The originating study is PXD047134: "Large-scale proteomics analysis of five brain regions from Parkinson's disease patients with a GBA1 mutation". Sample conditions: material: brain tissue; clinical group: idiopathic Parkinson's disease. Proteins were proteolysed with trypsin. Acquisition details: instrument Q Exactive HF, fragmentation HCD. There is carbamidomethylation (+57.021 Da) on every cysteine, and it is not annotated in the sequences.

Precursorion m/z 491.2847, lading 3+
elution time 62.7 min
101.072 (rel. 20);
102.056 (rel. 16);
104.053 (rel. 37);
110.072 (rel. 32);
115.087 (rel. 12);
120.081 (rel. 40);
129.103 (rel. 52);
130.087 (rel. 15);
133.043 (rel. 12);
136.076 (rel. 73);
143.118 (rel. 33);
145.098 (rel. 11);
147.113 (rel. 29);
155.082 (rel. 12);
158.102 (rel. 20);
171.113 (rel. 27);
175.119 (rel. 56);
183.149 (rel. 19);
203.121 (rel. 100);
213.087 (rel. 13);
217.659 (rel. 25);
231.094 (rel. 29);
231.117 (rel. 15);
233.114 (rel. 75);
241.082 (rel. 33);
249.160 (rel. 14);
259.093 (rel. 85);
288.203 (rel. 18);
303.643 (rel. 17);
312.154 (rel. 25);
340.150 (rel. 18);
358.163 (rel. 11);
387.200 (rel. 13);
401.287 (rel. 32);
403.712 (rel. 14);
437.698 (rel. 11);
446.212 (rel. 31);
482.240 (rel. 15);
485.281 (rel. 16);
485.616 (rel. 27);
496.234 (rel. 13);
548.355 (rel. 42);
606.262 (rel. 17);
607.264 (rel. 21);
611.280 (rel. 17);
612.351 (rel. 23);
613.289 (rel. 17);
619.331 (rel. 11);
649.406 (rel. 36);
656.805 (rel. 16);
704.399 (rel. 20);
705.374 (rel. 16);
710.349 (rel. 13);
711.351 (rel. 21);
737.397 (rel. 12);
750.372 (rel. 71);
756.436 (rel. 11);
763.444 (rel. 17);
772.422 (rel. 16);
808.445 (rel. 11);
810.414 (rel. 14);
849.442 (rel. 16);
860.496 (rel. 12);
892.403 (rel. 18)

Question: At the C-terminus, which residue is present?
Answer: It is arginine (R).

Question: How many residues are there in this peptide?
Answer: A total of 12 residues.

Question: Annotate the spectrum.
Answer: {"175.119": "y1 +R", "288.203": "y2 +I", "401.287": "y3 +I", "548.355": "y4 +F", "649.406": "y5 +T", "763.444": "y6 +N", "860.496": "y7 +P", "231.094": "b2 +TE", "387.200": "b3 +R", "612.351": "b5 +PK", "213.087": "b2-H2O", "403.712": "b7-NH3++", "485.281": "prec-H2O+++", "485.616": "prec-NH3+++", "102.056": "Imm-E", "120.081": "Imm-F"}

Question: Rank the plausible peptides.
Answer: TERPKPNTFIIR - 0.99

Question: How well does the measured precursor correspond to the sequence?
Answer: From the calculated m/z, 491.2842, an error of +1.1 ppm follows.

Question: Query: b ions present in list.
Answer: b2, b3 and b5.

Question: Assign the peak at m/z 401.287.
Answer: m/z 401.287, ion y3, the last 3 residues (IIR), charge 1+.

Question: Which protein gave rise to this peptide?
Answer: RAC-gamma serine/threonine-protein kinase (AKT3, Q9Y243), residues 64 to 75.